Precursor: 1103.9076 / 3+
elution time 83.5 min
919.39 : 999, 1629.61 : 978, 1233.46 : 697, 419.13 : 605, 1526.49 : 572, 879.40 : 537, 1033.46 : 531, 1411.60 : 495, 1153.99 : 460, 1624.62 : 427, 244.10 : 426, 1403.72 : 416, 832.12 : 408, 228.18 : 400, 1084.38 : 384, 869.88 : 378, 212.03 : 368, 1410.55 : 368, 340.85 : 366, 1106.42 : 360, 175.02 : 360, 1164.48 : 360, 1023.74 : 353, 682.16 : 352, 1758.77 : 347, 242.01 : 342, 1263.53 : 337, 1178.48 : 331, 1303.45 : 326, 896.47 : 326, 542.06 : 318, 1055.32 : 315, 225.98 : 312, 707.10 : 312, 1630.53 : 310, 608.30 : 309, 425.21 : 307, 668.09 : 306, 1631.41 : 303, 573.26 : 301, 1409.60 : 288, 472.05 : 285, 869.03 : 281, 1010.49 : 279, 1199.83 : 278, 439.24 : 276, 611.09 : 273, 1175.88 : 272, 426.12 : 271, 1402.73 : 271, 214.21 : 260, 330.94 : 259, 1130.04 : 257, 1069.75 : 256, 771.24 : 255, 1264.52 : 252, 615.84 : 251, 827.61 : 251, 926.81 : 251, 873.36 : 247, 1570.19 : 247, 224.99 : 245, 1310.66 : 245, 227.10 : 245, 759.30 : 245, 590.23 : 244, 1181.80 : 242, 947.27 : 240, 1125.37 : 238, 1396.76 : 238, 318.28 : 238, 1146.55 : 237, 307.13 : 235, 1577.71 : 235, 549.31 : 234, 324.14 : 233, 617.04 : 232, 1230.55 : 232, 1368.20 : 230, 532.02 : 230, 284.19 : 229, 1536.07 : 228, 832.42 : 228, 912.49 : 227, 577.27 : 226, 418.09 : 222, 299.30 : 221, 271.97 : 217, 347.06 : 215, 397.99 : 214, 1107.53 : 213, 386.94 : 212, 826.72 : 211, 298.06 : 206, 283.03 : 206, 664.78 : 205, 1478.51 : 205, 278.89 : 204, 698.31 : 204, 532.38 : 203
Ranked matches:
#1 IQLGFC[Carbamidomethyl]IIHAENGVKPEGLSLNPSQFLGDR (99%)
PTMs: carbamidomethylation on C6
Chemical formula: C147H233N41O44S
Theoretical neutral mass: 3308.6976 Da
Precursor mass error: +1.0 ppm
Matched intensity: 27%
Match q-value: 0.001
Neutral mass: 3308.701 Da
Cleavage: one end was not made by the enzyme
Explained peaks: {"y1": 175.02, "a2": 214.21, "b2-17": 224.99, "b2": 242.01, "y2-18": 271.97, "y3": 347.06, "b9^2+": 542.06, "b10^2+": 577.27, "y5-17": 590.23, "b7": 832.42, "y16^2+": 879.40, "y8": 919.39, "y28^3+": 1023.74, "y9": 1033.46, "b21-18^2+": 1130.04, "y10": 1146.55, "y11": 1233.46, "b12": 1396.76, "y13": 1403.72, "y27^2+": 1478.51, "y15": 1629.61, "y15 M+1": 1630.53}

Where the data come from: Digestion of the proteins employed trypsin. Fragmentation method: HCD. Fragments were measured at unit resolution, so match them within 0.5 m/z.